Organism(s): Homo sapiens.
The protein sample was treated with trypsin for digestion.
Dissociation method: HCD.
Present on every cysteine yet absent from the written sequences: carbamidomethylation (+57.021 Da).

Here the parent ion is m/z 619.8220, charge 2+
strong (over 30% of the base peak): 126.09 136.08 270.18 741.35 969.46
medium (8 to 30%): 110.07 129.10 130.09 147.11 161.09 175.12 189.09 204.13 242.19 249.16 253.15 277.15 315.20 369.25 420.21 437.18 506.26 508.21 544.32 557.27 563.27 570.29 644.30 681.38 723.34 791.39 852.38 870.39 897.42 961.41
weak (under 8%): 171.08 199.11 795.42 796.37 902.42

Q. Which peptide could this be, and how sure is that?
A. (ac)-VKVEPSHDASK (90%); or VK(ac)VEPSHDASK (10%)

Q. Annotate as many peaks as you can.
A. immonium H at 110.07; y(1)-H2O at 129.10; y(1)-NH3 at 130.09; y(1) at 147.11; a(2) at 242.19; b(2)-NH3 at 253.15; b(2) at 270.18; b(3) at 369.25; y(4) at 420.21; int(PSHD) at 437.18; int(PSHDA) at 508.21; y(5) at 557.27; y(6) at 644.30; y(7)-H2O at 723.34; y(7) at 741.35; y(8)-H2O at 852.38; y(8) at 870.39; y(9) at 969.46

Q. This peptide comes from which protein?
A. Filamin-A (FLNA, P21333), residues 864 to 874.

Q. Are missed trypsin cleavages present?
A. 1 found, after K2.